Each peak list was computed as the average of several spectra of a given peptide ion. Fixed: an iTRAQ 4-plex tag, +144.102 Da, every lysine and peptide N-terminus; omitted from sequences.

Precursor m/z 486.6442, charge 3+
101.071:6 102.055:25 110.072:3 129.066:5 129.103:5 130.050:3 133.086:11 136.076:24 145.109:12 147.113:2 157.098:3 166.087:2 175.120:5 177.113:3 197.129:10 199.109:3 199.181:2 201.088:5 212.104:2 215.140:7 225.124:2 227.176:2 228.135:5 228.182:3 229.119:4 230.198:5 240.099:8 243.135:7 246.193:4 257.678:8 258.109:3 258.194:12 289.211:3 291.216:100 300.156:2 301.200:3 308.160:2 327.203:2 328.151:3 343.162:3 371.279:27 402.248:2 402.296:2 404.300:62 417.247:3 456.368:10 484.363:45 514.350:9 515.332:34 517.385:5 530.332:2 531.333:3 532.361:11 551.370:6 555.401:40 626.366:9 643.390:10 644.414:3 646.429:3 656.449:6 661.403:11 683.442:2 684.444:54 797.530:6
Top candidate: ILLAELEQLK, secure
Modified residues: only the fixed ones | Molecular formula: C62[13C]6H120N14[15N]2O18 | Calculated monoisotopic mass: 1456.9109 Da | Cleavages seen: 9 of 9 | Order not shown by the fragments: none
Assignments:
| m/z | ion |
|---|---|
| 101.07 | imm. Q |
| 102.06 | imm. E |
| 145.11 | cleaved tag |
| 199.18 | internal LL-CO |
| 201.09 | internal AE |
| 215.14 | internal EL-CO |
| 225.12 | internal EL-H2O |
| 227.18 | internal LL |
| 230.20 | a1 |
| 240.10 | internal EQ-H2O |
| 243.14 | internal EL |
| 258.11 | internal EQ |
| 258.19 | b1 |
| 291.22 | y1 |
| 371.28 | b2 |
| 404.30 | y2 |
| 456.37 | a3 |
| 484.36 | b3 |
| 514.35 | y3-H2O |
| 515.33 | y3-NH3 |
| 532.36 | y3 |
| 555.40 | b4 |
| 643.39 | y4-H2O |
| 656.45 | a5 |
| 661.40 | y4 |
| 684.44 | b5 |
| 797.53 | b6 |

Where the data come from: Source species: Plasmodium falciparum. The spectra were recorded with HCD fragmentation.